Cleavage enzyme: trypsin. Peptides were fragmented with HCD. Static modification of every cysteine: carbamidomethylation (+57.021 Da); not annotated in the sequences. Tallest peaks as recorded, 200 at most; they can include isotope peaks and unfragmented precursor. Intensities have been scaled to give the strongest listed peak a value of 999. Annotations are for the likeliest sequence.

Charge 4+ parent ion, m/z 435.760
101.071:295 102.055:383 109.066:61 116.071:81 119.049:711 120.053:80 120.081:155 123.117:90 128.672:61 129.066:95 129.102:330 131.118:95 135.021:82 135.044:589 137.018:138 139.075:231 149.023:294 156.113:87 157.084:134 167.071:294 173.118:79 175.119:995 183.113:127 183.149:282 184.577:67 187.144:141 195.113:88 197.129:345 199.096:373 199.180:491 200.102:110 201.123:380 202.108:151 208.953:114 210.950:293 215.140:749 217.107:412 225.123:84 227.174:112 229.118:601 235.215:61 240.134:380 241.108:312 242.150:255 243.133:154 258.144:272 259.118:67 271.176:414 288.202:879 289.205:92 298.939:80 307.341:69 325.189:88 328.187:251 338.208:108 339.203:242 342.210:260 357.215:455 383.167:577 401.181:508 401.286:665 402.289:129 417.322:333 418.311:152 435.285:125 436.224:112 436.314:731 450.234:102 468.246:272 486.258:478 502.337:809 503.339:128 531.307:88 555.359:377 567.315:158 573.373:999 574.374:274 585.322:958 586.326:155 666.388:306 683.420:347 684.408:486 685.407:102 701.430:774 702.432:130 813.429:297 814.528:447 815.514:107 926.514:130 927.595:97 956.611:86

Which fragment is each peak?
101.07 -> imm. Q, 102.06 -> imm. E, 175.12 -> y1, 187.14 -> int. TI-CO, 197.13 -> int. TI-H2O, 199.18 -> int. II-CO, 200.10 -> int. QA, 201.12 -> int. EV-CO, 215.14 -> int. TI, 225.12 -> int. EI-H2O, 227.17 -> int. II, 229.12 -> int. EV, 240.13 -> b2-H2O, 242.15 -> int. IQ, 243.13 -> int. EI, 258.14 -> b2, 271.18 -> y2-NH3, 288.20 -> y2, 289.21 -> y2 isotope, 328.19 -> int. VEV, 339.20 -> b3-H2O, 342.21 -> y6-H2O++, 357.22 -> b3, 401.29 -> y3, 402.29 -> y3 isotope, 468.25 -> b4-H2O, 486.26 -> b4, 502.34 -> y4, 503.34 -> y4 isotope, 555.36 -> y5-H2O, 567.32 -> b5-H2O, 573.37 -> y5, 574.37 -> y5 isotope, 585.32 -> b5, 586.33 -> b5 isotope, 666.39 -> b6-H2O, 683.42 -> y6-H2O, 684.41 -> y6-NH3, 685.41 -> y6-NH3 isotope, 701.43 -> y6, 702.43 -> y6 isotope, 813.43 -> b7, 814.53 -> y7, 926.51 -> b8, 927.60 -> y8

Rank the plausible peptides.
{"KEVEVVEIIQATIIR": "90%"}